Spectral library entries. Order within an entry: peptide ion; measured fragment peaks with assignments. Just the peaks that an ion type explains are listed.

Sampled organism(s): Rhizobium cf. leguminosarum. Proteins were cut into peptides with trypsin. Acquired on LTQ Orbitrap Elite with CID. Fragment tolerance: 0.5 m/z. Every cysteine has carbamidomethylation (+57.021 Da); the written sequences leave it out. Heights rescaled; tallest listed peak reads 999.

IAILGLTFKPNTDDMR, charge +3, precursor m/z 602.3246
-----
mass_to_charge:184.96, int:44, label:b2;
mass_to_charge:298.04, int:114, label:b3;
mass_to_charge:305.98, int:109, label:y2;
mass_to_charge:411.18, int:79, label:b4;
mass_to_charge:424.54, int:63, label:y7²⁺;
mass_to_charge:468.19, int:67, label:b5;
mass_to_charge:488.59, int:74, label:y8²⁺;
mass_to_charge:541.00, int:170, label:y14³⁺;
mass_to_charge:562.19, int:265, label:y9²⁺;
mass_to_charge:581.35, int:117, label:b6;
mass_to_charge:582.32, int:22, label:b6+i;
mass_to_charge:612.69, int:220, label:y10²⁺;
mass_to_charge:660.35, int:92, label:y11-H2O²⁺;
mass_to_charge:664.36, int:39, label:b7-H2O;
mass_to_charge:669.28, int:180, label:y11²⁺;
mass_to_charge:682.44, int:67, label:b7;
mass_to_charge:683.29, int:33, label:b7+i;
mass_to_charge:697.83, int:999, label:y12²⁺;
mass_to_charge:750.53, int:81, label:b14²⁺;
mass_to_charge:754.35, int:573, label:y13²⁺;
mass_to_charge:810.86, int:497, label:y14²⁺;
mass_to_charge:829.55, int:21, label:b8;
mass_to_charge:846.36, int:93, label:y15²⁺;
mass_to_charge:848.29, int:89, label:y7;
mass_to_charge:849.20, int:38, label:y7+i
-----
Confidence in the match: 99%

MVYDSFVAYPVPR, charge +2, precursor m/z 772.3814
-----
mass_to_charge:271.92, int:90, label:y2;
mass_to_charge:468.09, int:596, label:y4;
mass_to_charge:631.17, int:999, label:y5;
mass_to_charge:648.12, int:76, label:y11-H2O²⁺;
mass_to_charge:657.14, int:121, label:y11²⁺;
mass_to_charge:702.18, int:397, label:y6;
mass_to_charge:743.20, int:132, label:b6;
mass_to_charge:763.25, int:549, label:precursor-H2O²⁺;
mass_to_charge:801.27, int:312, label:y7;
mass_to_charge:824.23, int:99, label:b7-H2O;
mass_to_charge:842.17, int:181, label:b7;
mass_to_charge:895.20, int:141, label:b8-H2O;
mass_to_charge:913.19, int:402, label:b8;
mass_to_charge:948.38, int:102, label:y8;
mass_to_charge:1035.31, int:112, label:y9;
mass_to_charge:1076.29, int:386, label:b9;
mass_to_charge:1077.35, int:84, label:b9+i;
mass_to_charge:1150.32, int:97, label:y10;
mass_to_charge:1272.40, int:222, label:b11;
mass_to_charge:1313.52, int:137, label:y11
-----
Confidence in the match: 99%

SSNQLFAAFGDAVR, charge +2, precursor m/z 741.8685
-----
mass_to_charge:345.07, int:110, label:y3;
mass_to_charge:417.06, int:94, label:b4;
mass_to_charge:460.10, int:101, label:y4;
mass_to_charge:512.17, int:94, label:b5-H2O;
mass_to_charge:513.11, int:100, label:b5-NH3;
mass_to_charge:517.18, int:472, label:y5;
mass_to_charge:530.10, int:242, label:b5;
mass_to_charge:654.75, int:108, label:y12²⁺;
mass_to_charge:659.27, int:101, label:b6-H2O;
mass_to_charge:660.18, int:136, label:b6-NH3;
mass_to_charge:664.32, int:507, label:y6;
mass_to_charge:665.21, int:103, label:y6+i;
mass_to_charge:677.25, int:222, label:b6;
mass_to_charge:730.31, int:70, label:b7-H2O;
mass_to_charge:732.85, int:238, label:precursor-H2O²⁺;
mass_to_charge:735.32, int:353, label:y7;
mass_to_charge:801.28, int:104, label:b8-H2O;
mass_to_charge:802.28, int:112, label:b8-NH3;
mass_to_charge:806.36, int:710, label:y8;
mass_to_charge:807.25, int:80, label:y8+i;
mass_to_charge:819.30, int:228, label:b8;
mass_to_charge:820.26, int:56, label:b8+i;
mass_to_charge:948.45, int:104, label:b9-H2O;
mass_to_charge:953.40, int:999, label:y9;
mass_to_charge:954.40, int:158, label:y9+i;
mass_to_charge:966.45, int:190, label:b9;
mass_to_charge:1023.45, int:84, label:b10;
mass_to_charge:1066.47, int:257, label:y10;
mass_to_charge:1067.49, int:101, label:y10+i;
mass_to_charge:1138.38, int:56, label:b11;
mass_to_charge:1308.55, int:80, label:y12 or b13
-----
Confidence in the match: 99%